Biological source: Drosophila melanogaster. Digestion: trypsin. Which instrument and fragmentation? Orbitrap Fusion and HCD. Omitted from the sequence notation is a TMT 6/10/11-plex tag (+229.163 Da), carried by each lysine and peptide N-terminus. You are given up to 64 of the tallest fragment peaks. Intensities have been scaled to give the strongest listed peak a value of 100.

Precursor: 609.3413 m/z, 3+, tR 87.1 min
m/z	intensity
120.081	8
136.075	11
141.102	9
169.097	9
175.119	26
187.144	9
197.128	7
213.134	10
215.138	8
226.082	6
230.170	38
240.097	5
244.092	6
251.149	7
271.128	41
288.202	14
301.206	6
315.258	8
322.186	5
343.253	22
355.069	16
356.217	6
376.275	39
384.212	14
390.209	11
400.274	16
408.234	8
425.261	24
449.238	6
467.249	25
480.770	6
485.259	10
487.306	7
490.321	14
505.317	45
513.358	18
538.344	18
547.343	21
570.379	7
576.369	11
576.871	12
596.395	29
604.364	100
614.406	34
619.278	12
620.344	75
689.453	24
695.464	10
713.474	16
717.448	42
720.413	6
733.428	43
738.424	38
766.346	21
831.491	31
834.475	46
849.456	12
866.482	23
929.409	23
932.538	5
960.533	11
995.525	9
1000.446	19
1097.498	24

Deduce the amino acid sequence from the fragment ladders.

The precursor appears at m/z 609.3413 with charge 3+; its neutral mass is 1825.002 Da.

y ions read from the C-terminal end; the starting point is water plus a proton (19.018):
y1 175.119: +156.101 = R
y2 288.202: +113.083 = L/I
y3 425.261: +137.059 = H
y4 538.344: +113.083 = L/I
y6 738.424: +200.080 = perhaps A + E, or C + P (order unknown)
y7 866.482: +128.058 = Q
y8 995.525: +129.043 = E
Final y -> MH+: 830.48 = an unresolved gap

b series from the N-terminal end, starting value H+ (1.007):
b1 343.253: +342.246 = L/I with the terminal +229.16
b2 490.321: +147.068 = F
b3 547.343: +57.022 = G
b4 604.364: +57.021 = G
b5 717.448: +113.084 = L/I
b6 831.491: +114.043 = N
b7 960.533: +129.042 = E

Putting the steps together: LFGGLNEQ[200.080 Da]LHLR. This is not a full sequence. L = Leu or Ile.

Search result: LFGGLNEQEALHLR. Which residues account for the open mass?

The gap of 200.080 is EA, calculated 200.080.
Calculated mass 1825.005 Da; observed 1825.002 Da.

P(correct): 0.99
Identified fragments: 604.364 b4 | 717.448 b5 | 738.424 y6 | 230.170 whole tag | 831.491 b6 | 175.119 y1 | 425.261 y3 | 689.453 a5 | 866.482 y7 | 343.253 b1 | 547.343 b3 | 538.344 y4 | 288.202 y2 | 490.321 b2 | 849.456 y7-17 | 960.533 b7 | 576.369 a4 | 213.134 y3^2+ | 995.525 y8 | 408.234 y3-17 | 120.081 imm. F | 315.258 a1 | 720.413 y6-18 | 932.538 a7 | 322.186 ALH internal